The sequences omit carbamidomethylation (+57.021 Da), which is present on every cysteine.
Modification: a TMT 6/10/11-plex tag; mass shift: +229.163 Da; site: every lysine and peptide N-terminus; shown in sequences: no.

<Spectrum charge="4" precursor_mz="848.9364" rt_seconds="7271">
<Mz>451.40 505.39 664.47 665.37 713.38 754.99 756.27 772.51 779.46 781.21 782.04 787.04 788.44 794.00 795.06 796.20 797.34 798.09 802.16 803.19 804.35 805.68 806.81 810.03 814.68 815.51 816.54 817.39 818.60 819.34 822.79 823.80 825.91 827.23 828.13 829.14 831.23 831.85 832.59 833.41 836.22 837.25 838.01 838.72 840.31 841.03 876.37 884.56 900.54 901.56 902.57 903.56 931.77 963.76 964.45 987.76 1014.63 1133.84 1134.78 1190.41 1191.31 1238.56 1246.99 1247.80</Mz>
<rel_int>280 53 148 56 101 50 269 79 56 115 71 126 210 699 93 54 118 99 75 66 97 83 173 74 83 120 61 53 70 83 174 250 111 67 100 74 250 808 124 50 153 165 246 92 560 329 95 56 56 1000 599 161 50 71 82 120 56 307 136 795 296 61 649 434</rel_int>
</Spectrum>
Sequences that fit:
* EGQHDVFGDISFLQGNYELLPGNQEK - very likely, 90%
Monoisotopic mass: 3391.7090 Da | Error: +2.2 ppm | Intensity explained: 36% | Bonds covered: 7 of 25 | Measured neutral mass: 3391.716 Da
Fragment matches: y2 (505.39), y5 (804.35), y6 (901.56), y6^2 (451.40), y7 (1014.63), b13^2 (838.01), b16^2 (987.76), b18^2 (1133.84), b19^2 (1190.41), b20^2 (1246.99), y6-NH3 (884.56), b5-NH3 (779.46), b10^2 or b4-NH3 (664.47), y6 13C (902.57)

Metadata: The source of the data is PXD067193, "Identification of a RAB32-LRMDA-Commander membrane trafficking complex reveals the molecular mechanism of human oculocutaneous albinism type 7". Species sampled: Homo sapiens. The sample: material: GFP-trap pulldown from cultured cells; treatment: GFP-trap pull-down; method: TMT 10plex, high-pH fractionated, SPS-MS3, Proteome Discoverer result file. Digested with trypsin. Method used for fragmentation: CID. Fragment m/z values are accurate only to about 0.5.